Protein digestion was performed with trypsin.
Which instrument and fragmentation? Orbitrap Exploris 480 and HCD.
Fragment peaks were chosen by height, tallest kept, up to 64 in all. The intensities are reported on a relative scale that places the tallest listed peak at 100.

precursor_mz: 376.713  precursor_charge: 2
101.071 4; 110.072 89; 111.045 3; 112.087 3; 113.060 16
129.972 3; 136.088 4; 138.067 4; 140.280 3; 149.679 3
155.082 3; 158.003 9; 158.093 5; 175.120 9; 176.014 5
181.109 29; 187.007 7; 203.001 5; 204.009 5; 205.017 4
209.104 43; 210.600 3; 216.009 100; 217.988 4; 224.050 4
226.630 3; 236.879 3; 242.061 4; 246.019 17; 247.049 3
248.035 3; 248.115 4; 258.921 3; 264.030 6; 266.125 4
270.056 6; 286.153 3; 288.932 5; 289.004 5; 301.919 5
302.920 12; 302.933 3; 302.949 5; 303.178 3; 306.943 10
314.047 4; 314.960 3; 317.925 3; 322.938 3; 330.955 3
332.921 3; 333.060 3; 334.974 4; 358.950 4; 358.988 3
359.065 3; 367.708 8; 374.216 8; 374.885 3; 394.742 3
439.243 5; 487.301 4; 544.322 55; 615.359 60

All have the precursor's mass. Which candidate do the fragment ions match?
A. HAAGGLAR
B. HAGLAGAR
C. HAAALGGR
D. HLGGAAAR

Final answer: B, HAGLAGAR. A count of matched b and y ions gives 4 for A, 8 for B, 4 for C and 2 for D.

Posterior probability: 0.99
Fragment matches:
  175.120 y1
  303.178 y3
  374.216 y4
  487.301 y5
  544.322 y6
  615.359 y7
  209.104 b2
  266.125 b3
  158.093 y1-NH3
  286.153 y3-NH3
  248.115 b3-H2O
  181.109 a2
  367.708 parent-H2O++
  110.072 immonium H
  112.087 immonium R-NH3